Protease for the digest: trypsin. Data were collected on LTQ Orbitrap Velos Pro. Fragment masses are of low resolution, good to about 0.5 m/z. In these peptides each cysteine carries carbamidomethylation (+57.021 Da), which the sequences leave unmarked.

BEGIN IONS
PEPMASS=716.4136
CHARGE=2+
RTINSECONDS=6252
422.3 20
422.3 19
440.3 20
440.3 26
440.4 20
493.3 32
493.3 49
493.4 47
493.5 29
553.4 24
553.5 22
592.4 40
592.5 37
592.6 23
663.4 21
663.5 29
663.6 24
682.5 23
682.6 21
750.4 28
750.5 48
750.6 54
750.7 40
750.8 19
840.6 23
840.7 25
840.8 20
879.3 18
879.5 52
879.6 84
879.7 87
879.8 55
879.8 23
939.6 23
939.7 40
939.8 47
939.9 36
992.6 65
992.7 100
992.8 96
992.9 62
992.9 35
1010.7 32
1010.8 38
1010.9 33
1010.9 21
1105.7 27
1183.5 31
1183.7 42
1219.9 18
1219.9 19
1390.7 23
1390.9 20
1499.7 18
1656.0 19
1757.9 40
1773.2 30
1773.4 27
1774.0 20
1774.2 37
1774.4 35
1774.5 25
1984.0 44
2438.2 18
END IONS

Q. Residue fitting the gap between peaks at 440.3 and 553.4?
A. The interval measures 113.1 and matches leucine or isoleucine (L/I), residue mass 113.1.

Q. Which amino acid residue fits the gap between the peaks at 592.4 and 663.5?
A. The spacing of 71.1 matches alanine (A), whose residue mass is 71.0.

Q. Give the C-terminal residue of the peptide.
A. Lysine (K).

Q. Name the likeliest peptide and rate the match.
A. LVNIIESAVAQFK
Confidence: 99%

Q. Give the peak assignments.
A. 992.7 [y9], 879.7 [y8], 750.6 [y7], 493.3 [y4], 939.8 [b9], 592.4 [y5], 1010.8 [b10], 663.5 [y6], 1105.7 [y10], 440.3 [b4], 840.7 [b8], 553.4 [b5], 682.5 [b6], 422.3 [y3], 1219.9 [y11]

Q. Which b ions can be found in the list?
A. b4, b5, b6, b8, b9 and b10.